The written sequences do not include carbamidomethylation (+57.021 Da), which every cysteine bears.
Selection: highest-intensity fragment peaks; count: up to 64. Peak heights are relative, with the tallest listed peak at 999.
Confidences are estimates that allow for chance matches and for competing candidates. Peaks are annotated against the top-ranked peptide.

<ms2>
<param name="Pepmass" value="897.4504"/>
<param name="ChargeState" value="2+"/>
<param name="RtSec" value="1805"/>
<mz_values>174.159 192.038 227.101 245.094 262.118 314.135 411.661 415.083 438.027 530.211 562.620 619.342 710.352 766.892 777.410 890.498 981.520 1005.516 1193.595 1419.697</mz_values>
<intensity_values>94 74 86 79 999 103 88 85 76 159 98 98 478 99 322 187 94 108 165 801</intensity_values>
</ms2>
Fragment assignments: y7 = 619.342 | y9 = 777.410 | y10 = 890.498 | y11 = 1005.516 | y13 = 1193.595 | y15 = 1419.697 | y15++ = 710.352 | y16++ = 766.892 | b2 = 262.118 | b2-NH3 = 245.094 | internal-PE = 227.101 | internal-PES = 314.135 | internal-PESTD = 530.211
Peptide call: FNIPESTDIGTSVGTGAK (90%)
Theoretical neutral mass: 1792.8843 Da; Matched intensity: 86%; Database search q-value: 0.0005; Order not fixed by the main ion series: F1-N2, P4-E5, S6-T7, G10-T11, S12-K18

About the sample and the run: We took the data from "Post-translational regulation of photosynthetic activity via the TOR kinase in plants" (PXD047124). The sample was sourced from Nicotiana benthamiana. Agroinfiltrated leaves; biotin-labelled proteins enriched on streptavidin beads, or GFP-fusions immunoprecipitated with anti-GFP nanobody beads; on-bead or S-trap trypsin digestion; C18 nanoLC, Q Exactive Plus positive mode, top-10 DDA. Experimental condition: material: leaf; treatment: biotin labelling; time: 2 h; extract: streptavidin enrichment of biotinylated proteins. The protease here was trypsin. Fragmentation method: HCD.